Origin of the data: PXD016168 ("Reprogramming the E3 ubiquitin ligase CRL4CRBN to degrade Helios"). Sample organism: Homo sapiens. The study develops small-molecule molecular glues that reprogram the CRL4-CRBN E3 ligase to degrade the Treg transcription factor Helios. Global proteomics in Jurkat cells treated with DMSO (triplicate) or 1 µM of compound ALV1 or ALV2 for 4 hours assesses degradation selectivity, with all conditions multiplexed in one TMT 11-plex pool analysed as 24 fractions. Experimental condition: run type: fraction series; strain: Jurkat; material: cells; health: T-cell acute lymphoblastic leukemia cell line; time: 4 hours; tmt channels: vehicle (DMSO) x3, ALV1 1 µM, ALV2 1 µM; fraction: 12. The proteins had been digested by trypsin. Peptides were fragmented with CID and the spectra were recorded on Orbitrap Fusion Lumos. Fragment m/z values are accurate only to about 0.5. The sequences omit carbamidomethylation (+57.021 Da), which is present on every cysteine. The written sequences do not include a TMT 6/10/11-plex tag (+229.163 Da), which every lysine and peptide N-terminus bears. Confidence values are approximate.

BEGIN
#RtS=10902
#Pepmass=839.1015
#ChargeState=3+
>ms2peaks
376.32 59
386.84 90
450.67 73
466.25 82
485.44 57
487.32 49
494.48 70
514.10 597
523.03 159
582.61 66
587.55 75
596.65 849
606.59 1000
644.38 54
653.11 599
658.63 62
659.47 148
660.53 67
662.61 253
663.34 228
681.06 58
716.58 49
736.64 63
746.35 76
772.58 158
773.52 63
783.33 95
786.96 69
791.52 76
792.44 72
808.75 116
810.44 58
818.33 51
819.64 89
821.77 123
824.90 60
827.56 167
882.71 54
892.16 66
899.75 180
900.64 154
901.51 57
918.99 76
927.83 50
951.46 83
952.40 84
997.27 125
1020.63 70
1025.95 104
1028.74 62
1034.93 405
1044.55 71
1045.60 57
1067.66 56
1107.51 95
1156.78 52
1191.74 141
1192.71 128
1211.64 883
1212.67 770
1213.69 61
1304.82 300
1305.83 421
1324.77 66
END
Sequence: SVATALQSGFLPYCEPVYQR [0.99]
Modifications: only the fixed ones
Monoisotopic mass: 2514.2780 Da
Mass error: +1.9 ppm
Backbone bonds with an ion: 11 of 19
Observed mass: 2514.283 Da
Stretches of unproven order: S1-A3, T4-A5, S8-G9, P12-Y13, E15-V17, Q19-R20
Identified fragments: 606.59: y9++; 1211.64: y9; 596.65: b10++; 1212.67: y9 isotope; 653.11: b11++; 1304.82: b11; 662.61: y5 or y10++; 523.03: b9++; 772.58: b6; 659.47: b5; 1191.74: b10; 1192.71: b10 isotope; 808.75: y13++; 1025.95: b17++; 783.33: b13++; 1107.51: b18++; 386.84: b6++; 951.46: y7; 466.25: y3; 791.52: y6; 587.55: b10-H2O++; 1044.55: b9; 660.53: b5 isotope; 1324.77: y10; 736.64: y11++; 1045.60: b9 isotope; 487.32: b3